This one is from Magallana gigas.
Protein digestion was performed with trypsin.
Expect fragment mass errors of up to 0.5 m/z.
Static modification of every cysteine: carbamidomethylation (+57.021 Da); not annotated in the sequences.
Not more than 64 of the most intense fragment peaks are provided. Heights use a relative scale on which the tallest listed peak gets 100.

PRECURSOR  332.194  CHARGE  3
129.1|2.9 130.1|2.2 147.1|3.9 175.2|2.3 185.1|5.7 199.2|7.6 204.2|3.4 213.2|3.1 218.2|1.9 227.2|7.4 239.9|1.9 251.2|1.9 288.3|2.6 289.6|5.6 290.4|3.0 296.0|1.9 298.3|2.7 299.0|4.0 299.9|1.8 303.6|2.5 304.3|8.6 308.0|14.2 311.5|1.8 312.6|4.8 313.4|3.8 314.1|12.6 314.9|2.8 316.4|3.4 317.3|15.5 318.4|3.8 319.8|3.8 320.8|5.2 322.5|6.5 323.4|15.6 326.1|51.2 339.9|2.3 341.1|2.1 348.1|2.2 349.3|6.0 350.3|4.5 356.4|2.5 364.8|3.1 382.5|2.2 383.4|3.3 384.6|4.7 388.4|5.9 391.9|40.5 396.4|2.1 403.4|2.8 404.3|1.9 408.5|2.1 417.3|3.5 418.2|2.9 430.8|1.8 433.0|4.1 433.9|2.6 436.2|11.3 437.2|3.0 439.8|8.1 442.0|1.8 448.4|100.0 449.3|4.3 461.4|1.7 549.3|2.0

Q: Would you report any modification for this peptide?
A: The answer is no.

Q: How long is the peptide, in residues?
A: 9 residues.

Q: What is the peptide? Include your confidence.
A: VLHQEALGK
Est. probability: 0.99

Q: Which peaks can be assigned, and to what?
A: 147.1 (y1), 204.2 (y2), 317.3 (y3), 388.4 (y4), 323.4 (y6^2), 391.9 (y7^2), 448.4 (y8^2), 213.2 (b2), 304.3 (b5^2), 326.1 (parent-H2O^3)